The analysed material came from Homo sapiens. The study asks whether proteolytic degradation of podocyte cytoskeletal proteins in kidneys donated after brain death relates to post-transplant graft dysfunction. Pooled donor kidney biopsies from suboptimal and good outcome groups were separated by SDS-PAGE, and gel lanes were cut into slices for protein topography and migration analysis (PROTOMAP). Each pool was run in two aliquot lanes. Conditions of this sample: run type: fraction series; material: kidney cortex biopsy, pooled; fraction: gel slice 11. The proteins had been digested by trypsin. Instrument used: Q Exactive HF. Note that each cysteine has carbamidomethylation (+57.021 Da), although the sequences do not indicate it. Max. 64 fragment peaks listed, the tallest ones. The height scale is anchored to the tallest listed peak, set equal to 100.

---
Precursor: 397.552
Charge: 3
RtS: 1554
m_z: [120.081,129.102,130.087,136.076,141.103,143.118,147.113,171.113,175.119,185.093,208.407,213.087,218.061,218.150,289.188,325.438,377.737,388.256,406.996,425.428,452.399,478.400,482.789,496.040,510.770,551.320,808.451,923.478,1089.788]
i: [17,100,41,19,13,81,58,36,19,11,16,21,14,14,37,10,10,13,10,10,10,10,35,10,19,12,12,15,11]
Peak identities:
  147.11 y1
  218.15 y2
  289.19 y3
  388.26 y4
  551.32 y5
  808.45 y7
  923.48 y8
  510.77 y9++
  171.11 b2
  129.10 y1-H2O
  130.09 y1-NH3
  143.12 a2
  185.09 internal PD-CO
  213.09 internal PD
  136.08 immonium Y
Proposed peptides:
#1 VAPDEKYVAAK | 0.99
Modified residues: none | Molecular formula: C54H87N13O17 | Matched intensity: 72% | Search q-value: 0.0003 | Protein: Prolyl endopeptidase-like (PREPL, Q4J6C6) | Protein positions: 163-173 | Protein's organism: Homo sapiens | Stretches of unproven order: V1-A2, E5-K6